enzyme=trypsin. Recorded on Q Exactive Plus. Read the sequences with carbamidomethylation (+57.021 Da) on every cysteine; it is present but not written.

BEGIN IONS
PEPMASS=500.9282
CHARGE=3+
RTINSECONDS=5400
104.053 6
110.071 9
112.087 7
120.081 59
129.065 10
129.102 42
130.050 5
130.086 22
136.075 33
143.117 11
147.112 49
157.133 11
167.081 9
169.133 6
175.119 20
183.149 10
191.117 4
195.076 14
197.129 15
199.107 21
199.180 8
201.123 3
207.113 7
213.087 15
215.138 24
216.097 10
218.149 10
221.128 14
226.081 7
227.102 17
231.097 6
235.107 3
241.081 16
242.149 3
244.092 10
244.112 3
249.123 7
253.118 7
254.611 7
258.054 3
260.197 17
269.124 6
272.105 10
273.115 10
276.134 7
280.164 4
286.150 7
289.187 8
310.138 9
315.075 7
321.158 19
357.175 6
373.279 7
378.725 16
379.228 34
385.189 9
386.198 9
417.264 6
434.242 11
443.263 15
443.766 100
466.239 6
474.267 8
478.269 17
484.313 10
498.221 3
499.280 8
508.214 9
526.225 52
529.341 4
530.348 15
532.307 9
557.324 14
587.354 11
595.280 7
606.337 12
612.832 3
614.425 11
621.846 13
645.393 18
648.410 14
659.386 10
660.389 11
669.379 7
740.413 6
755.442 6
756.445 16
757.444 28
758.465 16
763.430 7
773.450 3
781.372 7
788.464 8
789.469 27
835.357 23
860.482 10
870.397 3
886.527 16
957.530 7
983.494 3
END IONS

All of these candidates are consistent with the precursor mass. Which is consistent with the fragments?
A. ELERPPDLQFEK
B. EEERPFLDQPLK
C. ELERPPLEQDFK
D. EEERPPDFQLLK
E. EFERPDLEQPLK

Candidate D: EEERPPDFQLLK.

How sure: 99%
Interpreted peaks:
* 112.087 = immonium R-NH3
* 120.081 = immonium F
* 129.102 = y1-H2O+
* 130.086 = y1-NH3+
* 147.112 = y1+
* 231.097 = a2+
* 241.081 = b2-H2O+
* 260.197 = y2+
* 310.138 = int. PPD
* 373.279 = y3+
* 466.239 = int. RPPD
* 484.313 = y4-NH3+
* 526.225 = b4-H2O+
* 557.324 = y9++
* 612.832 = y10-H2O++
* 621.846 = y10++
* 648.410 = y5+
* 763.430 = y6+
* 835.357 = b7-H2O+
* 860.482 = y7+
* 957.530 = y8+